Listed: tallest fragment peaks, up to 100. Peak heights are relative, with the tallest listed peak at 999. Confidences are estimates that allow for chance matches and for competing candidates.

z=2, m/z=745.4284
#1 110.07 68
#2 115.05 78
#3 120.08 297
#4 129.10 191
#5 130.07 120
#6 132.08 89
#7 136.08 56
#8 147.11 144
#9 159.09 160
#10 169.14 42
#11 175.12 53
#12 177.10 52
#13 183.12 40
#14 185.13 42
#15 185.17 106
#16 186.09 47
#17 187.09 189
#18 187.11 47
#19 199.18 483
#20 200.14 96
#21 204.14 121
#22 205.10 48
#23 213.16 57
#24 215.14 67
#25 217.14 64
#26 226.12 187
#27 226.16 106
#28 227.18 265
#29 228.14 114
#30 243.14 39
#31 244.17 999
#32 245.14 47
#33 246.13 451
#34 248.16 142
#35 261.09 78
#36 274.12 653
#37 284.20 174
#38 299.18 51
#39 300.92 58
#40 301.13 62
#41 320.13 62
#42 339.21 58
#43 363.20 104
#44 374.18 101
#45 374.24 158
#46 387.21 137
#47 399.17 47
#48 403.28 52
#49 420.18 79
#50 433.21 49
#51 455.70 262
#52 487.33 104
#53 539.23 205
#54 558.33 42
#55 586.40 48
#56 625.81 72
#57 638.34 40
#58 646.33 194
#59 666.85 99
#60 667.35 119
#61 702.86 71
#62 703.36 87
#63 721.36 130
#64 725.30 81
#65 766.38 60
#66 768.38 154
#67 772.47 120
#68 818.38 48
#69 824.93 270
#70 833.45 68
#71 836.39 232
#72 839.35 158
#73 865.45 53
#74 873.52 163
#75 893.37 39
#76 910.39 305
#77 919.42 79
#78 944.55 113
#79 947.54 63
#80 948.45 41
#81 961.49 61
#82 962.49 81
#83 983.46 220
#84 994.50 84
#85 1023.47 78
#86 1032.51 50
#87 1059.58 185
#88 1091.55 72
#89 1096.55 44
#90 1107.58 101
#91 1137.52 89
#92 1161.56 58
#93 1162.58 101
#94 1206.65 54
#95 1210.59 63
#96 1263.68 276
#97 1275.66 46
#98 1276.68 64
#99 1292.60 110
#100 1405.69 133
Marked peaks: 147.11 y1 +K, 204.14 y2 +G, 374.24 y4 +GL, 487.33 y5 +I, 586.40 y6 +V, 772.47 y8 +GE, 873.52 y9 +T, 944.55 y10 +A, 1059.58 y11 +D, 1206.65 y12 +F, 1263.68 y13 +G, 227.18 b2 +IL, 284.20 b3 +G, 129.10 y1-18, 187.11 y2-17, 199.18 a2, 228.14 int GLG, 320.13 int GFD, 433.21 int LGFD, 120.08 imm(F)
Peptide call: ILGFDATGEVIGLGK (secure)
PTMs: none
Molecular formula: C68H112N16O21
Calculated monoisotopic mass: 1488.8188 Da
Precursor error: +15.7 ppm
Matched intensity: 25%
Bonds covered: 11 of 14
Neutral mass: 1488.842 Da

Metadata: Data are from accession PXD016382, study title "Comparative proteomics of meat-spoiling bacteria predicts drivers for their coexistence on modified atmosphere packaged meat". Conditions of this sample: material: bacterial cells; medium: meat simulation medium; time: exponential growth phase. Cleavage enzyme: trypsin. Tandem mass spectra were obtained on Q Exactive HF-X by means of HCD fragmentation.